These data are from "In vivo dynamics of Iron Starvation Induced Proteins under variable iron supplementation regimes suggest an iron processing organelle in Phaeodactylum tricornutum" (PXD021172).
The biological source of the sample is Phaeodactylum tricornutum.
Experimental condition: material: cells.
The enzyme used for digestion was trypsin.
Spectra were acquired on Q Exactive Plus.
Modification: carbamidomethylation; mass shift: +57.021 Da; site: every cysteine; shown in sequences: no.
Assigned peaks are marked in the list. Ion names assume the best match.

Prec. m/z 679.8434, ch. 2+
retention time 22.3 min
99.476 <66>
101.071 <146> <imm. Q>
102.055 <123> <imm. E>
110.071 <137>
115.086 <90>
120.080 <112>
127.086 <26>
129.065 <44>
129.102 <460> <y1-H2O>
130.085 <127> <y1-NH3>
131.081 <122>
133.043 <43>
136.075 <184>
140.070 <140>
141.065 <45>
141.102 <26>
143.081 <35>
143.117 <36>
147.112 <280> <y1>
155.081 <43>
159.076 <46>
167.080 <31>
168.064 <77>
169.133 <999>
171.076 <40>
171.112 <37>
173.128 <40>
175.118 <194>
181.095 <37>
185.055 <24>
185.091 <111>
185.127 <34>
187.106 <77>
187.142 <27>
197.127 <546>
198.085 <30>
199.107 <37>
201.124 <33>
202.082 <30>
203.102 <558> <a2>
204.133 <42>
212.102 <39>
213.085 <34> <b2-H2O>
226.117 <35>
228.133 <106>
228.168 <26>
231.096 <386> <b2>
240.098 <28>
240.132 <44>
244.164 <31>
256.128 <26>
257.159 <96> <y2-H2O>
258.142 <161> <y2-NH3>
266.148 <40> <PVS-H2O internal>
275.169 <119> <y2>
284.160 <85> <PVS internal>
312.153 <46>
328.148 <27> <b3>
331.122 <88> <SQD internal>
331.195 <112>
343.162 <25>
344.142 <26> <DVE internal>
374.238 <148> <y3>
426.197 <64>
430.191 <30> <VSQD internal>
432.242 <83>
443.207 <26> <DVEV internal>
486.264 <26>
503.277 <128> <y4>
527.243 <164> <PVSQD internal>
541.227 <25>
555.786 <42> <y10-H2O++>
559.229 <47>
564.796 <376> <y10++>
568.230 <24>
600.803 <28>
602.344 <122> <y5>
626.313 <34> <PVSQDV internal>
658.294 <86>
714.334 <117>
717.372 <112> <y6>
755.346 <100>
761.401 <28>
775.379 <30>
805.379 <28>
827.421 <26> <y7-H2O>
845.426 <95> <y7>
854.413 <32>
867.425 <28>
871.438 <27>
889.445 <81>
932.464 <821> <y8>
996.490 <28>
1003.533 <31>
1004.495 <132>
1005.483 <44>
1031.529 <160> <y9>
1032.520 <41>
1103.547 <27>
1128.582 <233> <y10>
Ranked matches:
- TEPVSQDVEVQK | near certain
Modifications: none
Calculated mass: 1357.6725 Da
Precursor error: -0.2 ppm
Explained intensity: 50%
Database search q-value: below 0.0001
Protein: Uncharacterized protein (PTTT1_LOCUS19151, A0A8J9X2U3)
Neutral mass: 1357.672 Da
Order taken from the database: T1-E2